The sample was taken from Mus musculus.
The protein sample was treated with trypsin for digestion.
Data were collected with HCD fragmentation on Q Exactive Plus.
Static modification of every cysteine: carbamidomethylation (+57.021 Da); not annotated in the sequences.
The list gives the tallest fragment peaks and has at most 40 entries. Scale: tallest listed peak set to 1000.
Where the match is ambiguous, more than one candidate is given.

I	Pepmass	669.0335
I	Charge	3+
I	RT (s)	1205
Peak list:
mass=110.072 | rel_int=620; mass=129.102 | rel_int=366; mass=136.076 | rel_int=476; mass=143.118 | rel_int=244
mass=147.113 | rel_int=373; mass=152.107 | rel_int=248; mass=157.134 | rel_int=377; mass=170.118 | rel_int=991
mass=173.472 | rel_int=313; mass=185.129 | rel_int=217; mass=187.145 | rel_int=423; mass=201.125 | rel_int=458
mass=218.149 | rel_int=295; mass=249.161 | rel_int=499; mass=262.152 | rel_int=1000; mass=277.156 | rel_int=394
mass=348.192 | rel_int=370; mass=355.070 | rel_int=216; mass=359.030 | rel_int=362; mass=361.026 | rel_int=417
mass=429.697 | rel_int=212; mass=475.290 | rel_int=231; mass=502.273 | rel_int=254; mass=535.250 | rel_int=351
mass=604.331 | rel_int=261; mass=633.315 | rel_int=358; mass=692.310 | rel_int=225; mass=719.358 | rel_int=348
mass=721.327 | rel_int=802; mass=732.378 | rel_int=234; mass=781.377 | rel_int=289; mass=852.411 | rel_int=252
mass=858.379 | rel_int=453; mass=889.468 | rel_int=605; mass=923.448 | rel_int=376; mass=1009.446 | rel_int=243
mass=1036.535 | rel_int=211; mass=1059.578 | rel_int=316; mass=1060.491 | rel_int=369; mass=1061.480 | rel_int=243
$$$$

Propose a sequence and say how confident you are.
* IASHSHVK[hydroxyisobutyryl]GLGLDESGLAK [0.90]

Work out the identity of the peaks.
H immonium 110.072
y1-H2O 129.102
y1 147.113
a2 157.134
b2 185.129
y2-NH3 201.125
y2 218.149
y5 475.290
b9(2+) 502.273
y6 604.331
b6 633.315
y7 719.358
b7 732.378
y9 889.468
y11 1059.578

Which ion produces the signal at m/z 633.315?
The identity of the m/z 633.315 peak is b6: the first 6 residues (IASHSH), charge 1+.

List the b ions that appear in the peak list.
b2, b6, b7 and b9.

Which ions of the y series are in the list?
y1, y2, y5, y6, y7, y9 and y11.

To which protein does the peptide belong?
RuvB-like 1 (Ruvbl1, P60122), residues 15 to 33.